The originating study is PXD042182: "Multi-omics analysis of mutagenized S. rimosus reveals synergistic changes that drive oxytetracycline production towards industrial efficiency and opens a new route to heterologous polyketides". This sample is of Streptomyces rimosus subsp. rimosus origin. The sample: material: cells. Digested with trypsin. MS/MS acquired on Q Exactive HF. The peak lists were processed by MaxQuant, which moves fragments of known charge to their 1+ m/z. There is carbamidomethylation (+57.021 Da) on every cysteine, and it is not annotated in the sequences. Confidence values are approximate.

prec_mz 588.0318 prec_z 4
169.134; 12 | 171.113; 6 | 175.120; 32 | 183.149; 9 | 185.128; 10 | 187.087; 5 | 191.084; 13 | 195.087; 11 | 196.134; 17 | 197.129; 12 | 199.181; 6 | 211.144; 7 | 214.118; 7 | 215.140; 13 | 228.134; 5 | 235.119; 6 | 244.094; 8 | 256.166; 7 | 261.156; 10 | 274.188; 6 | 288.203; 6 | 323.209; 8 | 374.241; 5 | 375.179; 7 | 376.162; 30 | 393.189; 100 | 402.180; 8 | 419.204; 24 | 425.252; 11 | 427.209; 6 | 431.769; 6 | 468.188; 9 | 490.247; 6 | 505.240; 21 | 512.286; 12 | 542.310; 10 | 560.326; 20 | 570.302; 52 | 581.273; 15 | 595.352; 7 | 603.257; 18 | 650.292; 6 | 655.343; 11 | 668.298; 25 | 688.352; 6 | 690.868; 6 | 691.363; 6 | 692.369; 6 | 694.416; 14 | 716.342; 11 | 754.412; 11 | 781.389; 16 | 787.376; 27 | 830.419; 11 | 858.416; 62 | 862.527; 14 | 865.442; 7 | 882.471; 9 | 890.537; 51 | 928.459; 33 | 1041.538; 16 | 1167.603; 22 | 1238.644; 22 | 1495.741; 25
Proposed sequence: GHGDTLSWYGPHLFLYSNER
Confidence: 0.99
Other candidates: n/a
Monoisotopic mass: 2348.0974 Da | Mass error: +0.3 ppm | Share of listed intensity explained: 21% | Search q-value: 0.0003 | Precursor neutral mass: 2348.098 Da | Order not fixed by the main ion series: G1-H2, G3-T5, Y9-H12, L15-Y16, S17-E19
Fragment assignments: y1 at 175.120, b2 at 195.087, b5 at 468.188, y4 at 505.240, b6 at 581.273, b7-18 at 650.292, b7 at 668.298, y6 at 781.389, y7 at 928.459, y8 at 1041.538, y12 at 1495.741